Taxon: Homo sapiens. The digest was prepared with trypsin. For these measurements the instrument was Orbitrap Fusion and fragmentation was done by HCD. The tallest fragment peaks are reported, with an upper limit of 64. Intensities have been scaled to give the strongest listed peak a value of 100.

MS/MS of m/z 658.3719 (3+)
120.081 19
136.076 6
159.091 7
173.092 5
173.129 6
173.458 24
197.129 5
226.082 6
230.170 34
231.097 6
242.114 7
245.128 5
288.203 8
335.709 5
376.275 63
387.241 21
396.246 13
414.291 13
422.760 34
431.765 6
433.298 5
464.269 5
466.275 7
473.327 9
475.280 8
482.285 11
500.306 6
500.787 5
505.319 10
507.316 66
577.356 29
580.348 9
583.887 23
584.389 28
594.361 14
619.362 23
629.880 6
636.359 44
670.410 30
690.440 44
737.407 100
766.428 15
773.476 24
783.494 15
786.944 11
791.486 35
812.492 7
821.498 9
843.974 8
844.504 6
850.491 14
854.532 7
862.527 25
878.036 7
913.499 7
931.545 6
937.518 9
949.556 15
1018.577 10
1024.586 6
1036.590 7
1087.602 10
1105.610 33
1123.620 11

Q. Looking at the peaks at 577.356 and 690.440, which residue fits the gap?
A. Between the peaks lies a gap of 113.084, matching leucine or isoleucine (L/I), for which the residue mass is 113.084.

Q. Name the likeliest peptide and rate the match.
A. [+229.1629]-FSLLTASSSITEMK[+229.1629] 0.99

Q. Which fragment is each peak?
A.
120.08 imm F
173.09 internal TA
230.17 tag ion
231.10 internal TE
376.28 y1
464.27 b2
507.32 y2
577.36 b3
636.36 y3
690.44 b4
737.41 y4
773.48 b5-H2O
791.49 b5
850.49 y5
862.53 b6
931.55 b7-H2O
937.52 y6
949.56 b7
1018.58 b8-H2O
1036.59 b8
1105.61 b9-H2O
1123.62 b9

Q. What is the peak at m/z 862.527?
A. m/z 862.527, ion b6, the first 6 residues (FSLLTA), charge 1+.

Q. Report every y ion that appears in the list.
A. y1, y2, y3, y4, y5 and y6.